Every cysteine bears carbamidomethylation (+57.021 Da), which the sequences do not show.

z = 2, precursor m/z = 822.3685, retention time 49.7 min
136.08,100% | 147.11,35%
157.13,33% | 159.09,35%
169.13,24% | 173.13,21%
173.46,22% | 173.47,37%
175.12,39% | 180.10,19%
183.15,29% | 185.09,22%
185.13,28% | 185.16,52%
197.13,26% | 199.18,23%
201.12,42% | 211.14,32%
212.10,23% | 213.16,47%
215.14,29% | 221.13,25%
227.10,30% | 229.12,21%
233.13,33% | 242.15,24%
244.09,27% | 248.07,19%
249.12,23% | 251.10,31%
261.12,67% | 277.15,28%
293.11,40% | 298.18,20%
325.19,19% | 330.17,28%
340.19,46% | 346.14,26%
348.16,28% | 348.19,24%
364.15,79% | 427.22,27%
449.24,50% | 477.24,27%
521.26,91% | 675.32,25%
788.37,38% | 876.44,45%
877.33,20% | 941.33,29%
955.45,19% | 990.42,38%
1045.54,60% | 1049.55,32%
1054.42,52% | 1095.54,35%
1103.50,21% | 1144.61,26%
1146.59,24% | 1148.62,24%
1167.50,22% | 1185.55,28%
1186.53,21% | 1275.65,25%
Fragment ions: 147.11 = y1 | 941.33 = y7 | 1054.42 = y8 | 1167.50 = y9 | 249.12 = b2 | 364.15 = b3 | 477.24 = b4 | 877.33 = y7-CH4SO | 990.42 = y8-CH4SO | 1103.50 = y9-CH4SO | 346.14 = b3-H2O | 221.13 = a2 | 449.24 = a4
Candidates:
* FTDLLLEM[+15.9949]DENCK	90%
Formula: C69H110N16O26S2
Precursor mass error: +0.4 ppm
Bond coverage: 6 of 12
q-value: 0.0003
Neutral mass: 1642.722 Da
Order not shown by the fragments: F1-T2, E7-C12

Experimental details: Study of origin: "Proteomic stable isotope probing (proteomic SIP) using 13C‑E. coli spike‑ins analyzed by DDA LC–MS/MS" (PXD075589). The sample was digested using trypsin. Fragmentation by HCD; spectra measured on Orbitrap Fusion.